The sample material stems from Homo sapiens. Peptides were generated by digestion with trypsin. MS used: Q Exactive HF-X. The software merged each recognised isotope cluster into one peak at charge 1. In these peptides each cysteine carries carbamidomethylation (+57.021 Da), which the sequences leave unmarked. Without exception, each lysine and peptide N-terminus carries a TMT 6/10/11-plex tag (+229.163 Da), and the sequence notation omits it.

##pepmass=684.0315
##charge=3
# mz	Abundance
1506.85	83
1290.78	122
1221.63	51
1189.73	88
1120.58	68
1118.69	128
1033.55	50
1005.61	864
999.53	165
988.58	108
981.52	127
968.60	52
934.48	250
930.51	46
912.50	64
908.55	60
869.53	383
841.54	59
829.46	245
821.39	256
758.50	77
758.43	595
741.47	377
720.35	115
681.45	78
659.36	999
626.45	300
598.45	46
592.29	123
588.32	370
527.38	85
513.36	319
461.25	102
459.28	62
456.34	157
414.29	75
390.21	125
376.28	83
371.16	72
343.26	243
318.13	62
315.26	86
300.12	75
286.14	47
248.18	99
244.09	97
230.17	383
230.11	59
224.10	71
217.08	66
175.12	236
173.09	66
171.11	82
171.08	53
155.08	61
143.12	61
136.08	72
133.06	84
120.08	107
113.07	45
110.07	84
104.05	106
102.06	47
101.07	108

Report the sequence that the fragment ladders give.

Precursor (3+) at m/z 684.0315: neutral mass 2049.073 Da.

y series from the C-terminal end, starting value H2O + H+ (19.018):
y1 175.12: +156.10 = R
y3 390.21: +215.09 = a gap that may be N + T, or Q + S (this step gives no order)
y4 461.25: +71.04 = A
y5 592.29: +131.04 = M
y6 720.35: +128.06 = Q
y7 821.39: +101.04 = T
y8 934.48: +113.09 = L/I
y9 1033.55: +99.07 = V
y10 1120.58: +87.03 = S
y11 1221.63: +101.05 = T
Whole peptide (MH+) minus the last y ion: 828.45 = unidentified residues

b ladder, read from the N-terminal end, beginning with a proton (1.007):
b? 459.28: +458.27 = a gap that may be Q + T, after taking off the terminal +229.16 (this step gives no order)
b? 588.32: +129.04 = E
b? 659.36: +71.04 = A
b? 758.43: +99.07 = V
b? 829.46: +71.03 = A
b? 930.51: +101.05 = T

Reading, N- to C-terminus: <gap 458.27>EAVATSVLTQMA<gap 215.09>R (unresolved stretches are given as masses). L stands for leucine or isoleucine, which have the same mass.

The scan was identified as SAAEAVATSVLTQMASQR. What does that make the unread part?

458.27 = [TMT6plex]-SAA (calculated 458.269)
215.09 = SQ (calculated 215.091)
Total: 2049.073 Da calculated, 2049.073 Da from the precursor.

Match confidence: firm
Peaks accounted for: 175.12 = y1 | 390.21 = y3 | 461.25 = y4 | 592.29 = y5 | 720.35 = y6 | 821.39 = y7 | 934.48 = y8 | 1033.55 = y9 | 1120.58 = y10 | 1221.63 = y11 | 459.28 = b3 | 588.32 = b4 | 659.36 = b5 | 758.43 = b6 | 829.46 = b7 | 930.51 = b8 | 912.50 = b8-H2O | 999.53 = b9-H2O | 143.12 = internal-AV-CO | 155.08 = internal-AT-H2O | 171.11 = internal-AV | 173.09 = internal-AT | 230.11 = internal-TQ | 101.07 = imm Q | 102.06 = imm E | 104.05 = imm M | 230.17 = cleaved tag